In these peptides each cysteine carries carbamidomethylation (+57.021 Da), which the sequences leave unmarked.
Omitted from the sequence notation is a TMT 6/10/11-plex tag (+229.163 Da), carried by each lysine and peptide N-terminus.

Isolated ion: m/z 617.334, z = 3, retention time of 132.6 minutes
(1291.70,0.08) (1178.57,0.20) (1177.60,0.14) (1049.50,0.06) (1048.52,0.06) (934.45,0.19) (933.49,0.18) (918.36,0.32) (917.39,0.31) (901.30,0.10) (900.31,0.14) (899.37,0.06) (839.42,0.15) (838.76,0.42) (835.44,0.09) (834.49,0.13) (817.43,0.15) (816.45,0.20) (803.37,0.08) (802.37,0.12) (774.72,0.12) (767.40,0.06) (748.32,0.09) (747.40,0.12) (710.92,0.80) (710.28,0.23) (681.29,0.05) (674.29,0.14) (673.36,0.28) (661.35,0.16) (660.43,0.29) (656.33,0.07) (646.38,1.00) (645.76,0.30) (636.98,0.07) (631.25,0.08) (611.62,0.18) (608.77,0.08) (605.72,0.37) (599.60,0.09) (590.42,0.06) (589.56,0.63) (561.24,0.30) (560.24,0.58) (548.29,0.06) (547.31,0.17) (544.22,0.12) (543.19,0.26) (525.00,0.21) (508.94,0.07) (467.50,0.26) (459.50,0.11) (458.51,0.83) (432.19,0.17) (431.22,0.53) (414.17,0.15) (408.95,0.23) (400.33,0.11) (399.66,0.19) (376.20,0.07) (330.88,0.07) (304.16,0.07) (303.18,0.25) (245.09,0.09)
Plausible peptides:
1) AFVLSSVDELEQQR 99%
Chemical formula: C78[13C]4H133N20[15N]O27 | Monoisotopic mass: 1848.9784 Da | Cleavages seen: 11 of 13 | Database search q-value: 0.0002 | Protein: von Willebrand factor (VWF, P04275) | Residues: 1437-1450 | Measured neutral mass: 1848.980 Da | Residues the ladder does not order: A1-V3
Peaks accounted for:
y2	303.18
b4^2+	330.88
y3-NH3	414.17
y3	431.22
y3 13C	432.19
b7-H2O^2+	458.51
b7^2+	467.50
y8^2+	508.94
b8^2+	525.00
y4-NH3 or y9-H2O^2+	543.19
b3	547.31
b3 13C	548.29
y4	560.24
b9^2+	589.56
prec-H2O^3+	611.62
b10-H2O^2+	636.98
b10^2+	645.76
y5-NH3	656.33
b4	660.43
b4 13C	661.35
y5	673.36
y5 13C	674.29
b11^2+	710.28
b5	747.40
y6	802.37
y6 13C	803.37
b6-H2O	816.45
b6	834.49
b13^2+	838.76
y7-H2O	899.37
y7	917.39
b7	933.49
b8	1048.52
b9	1177.60

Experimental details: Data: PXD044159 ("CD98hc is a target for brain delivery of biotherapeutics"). The sample under study is from Homo sapiens. The peptides come from proteins digested with trypsin. The measurements used Orbitrap Fusion as the mass spectrometer and CID for fragmentation. MS2 resolution: low (0.5 m/z tolerance).